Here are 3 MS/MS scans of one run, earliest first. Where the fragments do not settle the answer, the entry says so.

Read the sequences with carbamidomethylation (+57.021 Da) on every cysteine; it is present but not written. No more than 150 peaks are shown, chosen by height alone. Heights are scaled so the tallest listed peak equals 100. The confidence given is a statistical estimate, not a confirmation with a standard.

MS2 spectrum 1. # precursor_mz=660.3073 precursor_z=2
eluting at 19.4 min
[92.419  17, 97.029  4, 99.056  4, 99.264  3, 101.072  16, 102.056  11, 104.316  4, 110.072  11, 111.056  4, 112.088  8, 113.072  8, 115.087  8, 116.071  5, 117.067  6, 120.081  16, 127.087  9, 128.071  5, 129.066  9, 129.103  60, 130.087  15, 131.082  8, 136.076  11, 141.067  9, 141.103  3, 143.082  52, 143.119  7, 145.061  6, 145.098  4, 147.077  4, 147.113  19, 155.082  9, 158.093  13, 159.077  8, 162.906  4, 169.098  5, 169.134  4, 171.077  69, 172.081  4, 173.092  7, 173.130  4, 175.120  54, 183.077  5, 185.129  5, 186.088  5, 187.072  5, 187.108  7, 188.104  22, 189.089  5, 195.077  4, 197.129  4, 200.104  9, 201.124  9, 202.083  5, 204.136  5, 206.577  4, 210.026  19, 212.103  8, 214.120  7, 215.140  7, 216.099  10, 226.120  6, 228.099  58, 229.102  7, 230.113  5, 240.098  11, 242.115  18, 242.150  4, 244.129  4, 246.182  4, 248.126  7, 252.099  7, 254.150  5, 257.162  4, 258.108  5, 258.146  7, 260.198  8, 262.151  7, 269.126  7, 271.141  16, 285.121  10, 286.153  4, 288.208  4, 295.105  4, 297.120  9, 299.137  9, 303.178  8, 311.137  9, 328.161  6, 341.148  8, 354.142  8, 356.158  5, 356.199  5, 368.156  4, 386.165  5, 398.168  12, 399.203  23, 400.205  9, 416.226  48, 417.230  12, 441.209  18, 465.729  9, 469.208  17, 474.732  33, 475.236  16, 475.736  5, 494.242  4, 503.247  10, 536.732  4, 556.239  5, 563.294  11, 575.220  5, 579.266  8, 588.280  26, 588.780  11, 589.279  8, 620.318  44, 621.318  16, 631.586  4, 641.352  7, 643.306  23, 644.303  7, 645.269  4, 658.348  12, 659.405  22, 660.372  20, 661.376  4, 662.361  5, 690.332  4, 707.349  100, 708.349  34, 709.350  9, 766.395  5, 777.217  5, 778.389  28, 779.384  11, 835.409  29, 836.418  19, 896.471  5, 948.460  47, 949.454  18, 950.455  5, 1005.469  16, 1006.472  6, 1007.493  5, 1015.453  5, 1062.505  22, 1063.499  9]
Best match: GSP[Oxidation]GGP[Oxidation]GASGFP[Oxidation]GAR 75%
Measured neutral mass: 1318.600 Da
Peak assignments: 175.120: y1 +R, 303.178: y3 +GA, 416.226: y4 +P[Oxidation], 563.294: y5 +F, 620.318: y6 +G, 707.349: y7 +S, 778.389: y8 +A, 835.409: y9 +G, 948.460: y10 +P[Oxidation], 474.732: y10(2+), 1005.469: y11 +G, 503.247: y11(2+), 1062.505: y12 +G, 588.280: y13(2+) +P[Oxidation], 145.061: b2 +GS, 258.108: b3 +P[Oxidation], 158.093: y1-NH3, 286.153: y3-NH3, 399.203: y4-NH3, 690.332: y7-NH3, 465.729: y10-H2O(2+), 494.242: y11-H2O(2+), 579.266: y13-H2O(2+), 240.098: b3-H2O, 297.120: b4-H2O, 354.142: b5-H2O, 117.067: a2, 230.113: a3, 101.072: int. GA-CO, 129.066: int. GA, 131.082: int. AS-CO, 141.067: int. AS-H2O, 143.082: int. P[Oxidation]G-CO, 159.077: int. AS, 171.077: int. P[Oxidation]G, 216.099: int. GAS, 228.099: int. P[Oxidation]GG, 242.115: int. P[Oxidation]GA, 285.121: int. GGP[Oxidation]G, 299.137: int. GP[Oxidation]GA, 341.148: int. P[Oxidation]GGP[Oxidation], 398.168: int. P[Oxidation]GGP[Oxidation]G, 469.208: int. P[Oxidation]GGP[Oxidation]GA, 112.088: immonium R-NH3, 120.081: immonium F, 172.081: int. P[Oxidation]G 13C, 229.102: int. P[Oxidation]GG 13C, 400.205: y4-NH3 13C, 417.230: y4 13C, 475.236: y10(2+) 13C, 475.736: y10(2+) 13C2, 588.780: y13(2+) 13C, 589.279: y13(2+) 13C2, 621.318: y6 13C, 708.349: y7 13C, 709.350: y7 13C2, 836.418: y9 13C, 949.454: y10 13C, 950.455: y10 13C2, 1006.472: y11 13C

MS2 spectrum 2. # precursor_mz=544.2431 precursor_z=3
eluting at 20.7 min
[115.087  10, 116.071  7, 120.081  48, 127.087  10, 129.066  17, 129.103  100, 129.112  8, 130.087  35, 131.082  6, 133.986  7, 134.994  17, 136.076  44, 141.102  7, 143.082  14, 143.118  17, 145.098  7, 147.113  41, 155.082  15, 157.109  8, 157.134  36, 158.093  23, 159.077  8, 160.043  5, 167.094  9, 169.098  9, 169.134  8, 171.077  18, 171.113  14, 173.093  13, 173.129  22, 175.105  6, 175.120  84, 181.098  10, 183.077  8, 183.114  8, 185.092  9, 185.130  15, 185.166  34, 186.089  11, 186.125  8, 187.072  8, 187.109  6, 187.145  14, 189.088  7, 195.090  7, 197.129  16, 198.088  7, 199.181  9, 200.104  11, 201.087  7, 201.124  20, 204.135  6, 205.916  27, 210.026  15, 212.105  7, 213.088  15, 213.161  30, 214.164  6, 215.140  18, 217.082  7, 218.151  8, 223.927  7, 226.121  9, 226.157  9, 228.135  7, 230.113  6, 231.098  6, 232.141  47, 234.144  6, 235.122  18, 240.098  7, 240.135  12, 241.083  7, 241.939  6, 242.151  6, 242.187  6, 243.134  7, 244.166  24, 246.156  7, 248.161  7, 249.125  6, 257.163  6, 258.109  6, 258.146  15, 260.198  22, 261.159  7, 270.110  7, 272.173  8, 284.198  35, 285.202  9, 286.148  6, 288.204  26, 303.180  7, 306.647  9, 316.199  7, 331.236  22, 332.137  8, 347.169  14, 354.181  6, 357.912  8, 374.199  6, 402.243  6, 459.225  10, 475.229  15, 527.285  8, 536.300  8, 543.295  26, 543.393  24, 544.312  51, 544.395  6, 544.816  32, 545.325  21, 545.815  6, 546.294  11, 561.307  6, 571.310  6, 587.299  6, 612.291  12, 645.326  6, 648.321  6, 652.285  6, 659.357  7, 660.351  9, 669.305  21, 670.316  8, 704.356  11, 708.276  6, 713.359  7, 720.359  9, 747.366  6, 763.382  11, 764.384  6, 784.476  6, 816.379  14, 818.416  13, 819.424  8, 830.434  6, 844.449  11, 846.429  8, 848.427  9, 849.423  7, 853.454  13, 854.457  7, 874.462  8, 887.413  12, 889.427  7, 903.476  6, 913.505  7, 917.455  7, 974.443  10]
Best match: HPDGSYSAFGHQN[Deamidated]GR 99%
Elemental formula: C69H95N23O24
Theoretical neutral mass: 1629.6920 Da
Explained intensity: 20%
Measured neutral mass: 1629.707 Da
Peak assignments: 175.120: y1 +R, 232.141: y2 +G, 347.169: y3 +N[Deamidated], 475.229: y4 +Q, 612.291: y5 +H, 306.647: y5(2+), 669.305: y6 +G, 816.379: y7 +F, 887.413: y8 +A, 974.443: y9 +S, 235.122: b2 +HP, 157.109: y1-H2O, 158.093: y1-NH3, 652.285: y6-NH3, 332.137: b3-H2O, 270.110: int. PDG, 120.081: immonium F, 129.112: immonium R, 136.076: immonium Y

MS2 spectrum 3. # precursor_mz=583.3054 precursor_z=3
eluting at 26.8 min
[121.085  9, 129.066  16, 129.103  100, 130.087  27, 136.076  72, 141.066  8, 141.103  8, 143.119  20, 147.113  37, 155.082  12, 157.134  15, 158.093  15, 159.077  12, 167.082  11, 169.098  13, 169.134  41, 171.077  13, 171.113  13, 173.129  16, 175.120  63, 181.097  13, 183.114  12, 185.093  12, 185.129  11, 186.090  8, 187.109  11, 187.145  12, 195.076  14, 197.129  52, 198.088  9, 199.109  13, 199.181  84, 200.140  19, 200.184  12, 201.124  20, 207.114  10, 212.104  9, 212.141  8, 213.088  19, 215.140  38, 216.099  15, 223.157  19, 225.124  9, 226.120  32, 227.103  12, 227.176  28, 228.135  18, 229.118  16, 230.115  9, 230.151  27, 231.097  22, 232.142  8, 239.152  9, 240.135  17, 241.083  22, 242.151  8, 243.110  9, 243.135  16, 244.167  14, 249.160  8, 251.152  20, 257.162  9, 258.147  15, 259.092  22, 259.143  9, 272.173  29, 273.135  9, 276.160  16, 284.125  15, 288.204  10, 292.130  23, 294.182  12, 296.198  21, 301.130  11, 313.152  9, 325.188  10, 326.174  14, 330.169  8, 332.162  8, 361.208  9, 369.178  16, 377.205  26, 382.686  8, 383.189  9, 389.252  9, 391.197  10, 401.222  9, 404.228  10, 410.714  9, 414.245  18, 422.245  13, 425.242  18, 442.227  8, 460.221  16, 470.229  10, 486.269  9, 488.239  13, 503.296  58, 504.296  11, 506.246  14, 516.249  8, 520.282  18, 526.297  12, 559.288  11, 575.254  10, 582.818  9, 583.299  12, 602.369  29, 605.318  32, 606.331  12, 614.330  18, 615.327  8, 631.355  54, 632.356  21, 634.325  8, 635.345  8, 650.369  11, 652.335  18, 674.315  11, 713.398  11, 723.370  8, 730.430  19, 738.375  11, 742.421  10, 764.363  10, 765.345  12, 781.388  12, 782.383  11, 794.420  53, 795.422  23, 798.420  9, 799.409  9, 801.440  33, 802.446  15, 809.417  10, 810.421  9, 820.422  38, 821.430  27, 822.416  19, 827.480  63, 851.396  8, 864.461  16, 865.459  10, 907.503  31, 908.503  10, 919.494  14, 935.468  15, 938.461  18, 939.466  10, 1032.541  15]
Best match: QKEPTNTFPVVETKE as its M+1 isotope 75%
Measured neutral mass: 1746.894 Da (M+1 peak)
Peak assignments: 276.160: y2 +KE, 377.205: y3 +T, 506.246: y4 +E, 605.318: y5 +V, 801.440: y7 +PV, 401.222: y7(2+), 257.162: b2 +QK, 258.147: y2-H2O, 488.239: y4-H2O, 239.152: b2-H2O, 240.135: b2-NH3, 369.178: b3-NH3, 185.093: b3-NH3(2+), 781.388: b7-H2O, 391.197: b7-H2O(2+), 802.446: y7 13C

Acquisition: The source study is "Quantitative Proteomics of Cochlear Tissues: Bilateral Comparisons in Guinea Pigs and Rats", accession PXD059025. Species in the dataset: Rattus norvegicus and Cavia porcellus. Whole cochlea protein extraction, SDS-PAGE separation (about 90 µg protein), in-gel trypsin digestion of gel slices; nanoLC (UltiMate 3000) on Q Exactive Orbitrap, data-dependent top-10 MS/MS, label-free. Recorded for this sample: run type: fraction series; material: cochlea (whole tissue); health: healthy; extract: SDS-PAGE in-gel trypsin digest; fraction: gel slice 2. Proteins were cut into peptides with trypsin. Mass spectrometer Q Exactive, fragmentation HCD.